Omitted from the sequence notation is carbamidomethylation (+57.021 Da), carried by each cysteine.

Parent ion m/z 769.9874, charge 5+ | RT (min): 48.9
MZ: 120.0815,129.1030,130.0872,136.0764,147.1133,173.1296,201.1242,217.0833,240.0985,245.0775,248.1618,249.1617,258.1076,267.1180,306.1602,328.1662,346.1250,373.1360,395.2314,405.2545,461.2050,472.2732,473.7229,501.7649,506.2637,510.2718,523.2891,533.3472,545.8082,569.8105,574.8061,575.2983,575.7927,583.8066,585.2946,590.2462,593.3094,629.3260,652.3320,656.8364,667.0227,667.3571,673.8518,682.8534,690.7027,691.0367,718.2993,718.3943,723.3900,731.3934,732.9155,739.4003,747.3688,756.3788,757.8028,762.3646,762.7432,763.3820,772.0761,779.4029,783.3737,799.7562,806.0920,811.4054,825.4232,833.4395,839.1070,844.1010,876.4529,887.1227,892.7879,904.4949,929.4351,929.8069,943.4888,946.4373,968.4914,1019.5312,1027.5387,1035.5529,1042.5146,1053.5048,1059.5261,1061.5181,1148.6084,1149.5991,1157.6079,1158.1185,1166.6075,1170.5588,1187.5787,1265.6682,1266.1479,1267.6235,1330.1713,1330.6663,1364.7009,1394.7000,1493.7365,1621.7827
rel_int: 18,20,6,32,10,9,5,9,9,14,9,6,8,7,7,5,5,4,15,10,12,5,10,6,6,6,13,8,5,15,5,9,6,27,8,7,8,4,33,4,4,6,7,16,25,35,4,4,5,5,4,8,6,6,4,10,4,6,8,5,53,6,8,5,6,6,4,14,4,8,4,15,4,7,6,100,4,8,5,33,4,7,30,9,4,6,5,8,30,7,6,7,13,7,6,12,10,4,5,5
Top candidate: KYLKPSGNMFPTIGDVHLAPFTDEQLYMEQFTK
Confidence in the match: high
Not ruled out: none
PTMs: none; Molecular formula: C177H265N41O51S2; Precursor error: +4.2 ppm; Backbone bonds with an ion: 21 of 32; Source protein: Histone-arginine methyltransferase CARM1 (CARM1, Q86X55); Residues: 277-309; Neutral mass: 3844.901 Da
Interpreted peaks: 147.1133: y1, 248.1618: y2, 395.2314: y3, 523.2891: y4, 652.3320: y5, 783.3737: y6, 946.4373: y7, 473.7229: y7++, 1059.5261: y8, 1187.5787: y9, 405.2545: b3, 533.3472: b4, 1019.5312: b9, 510.2718: b9++, 1166.6075: b10, 583.8066: b10++, 1364.7009: b12, 682.8534: b12++, 739.4003: b13++, 825.4232: b15++, 943.4888: b17++, 629.3260: b17+++, 667.0227: b18+++, 1035.5529: b19++, 690.7027: b19+++, 1157.6079: b21++, 772.0761: b21+++, 844.1010: b23+++, 1330.1713: b24++, 887.1227: b24+++, 929.8069: b25+++, 129.1030: y1-H2O, 130.0872: y1-NH3, 506.2637: y4-NH3, 1170.5588: y9-NH3, 585.2946: y9-H2O++, 501.7649: b9-NH3++, 574.8061: b10-H2O++, 575.2983: b10-NH3++, 673.8518: b12-H2O++, 217.0833: int. TD, 240.0985: int. EQ-H2O, 245.0775: int. DE, 258.1076: int. EQ, 346.1250: int. TDE, 373.1360: int. DEQ, 461.2050: int. PFTD, 590.2462: int. PFTDE, 120.0815: F immonium, 136.0764: Y immonium, 667.3571: b18+++ isotope, 691.0367: b19+++ isotope, 1158.1185: b21++ isotope, 1330.6663: b24++ isotope

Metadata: Sample: Homo sapiens. Digestion enzyme: trypsin. Spectra were acquired by HCD fragmentation.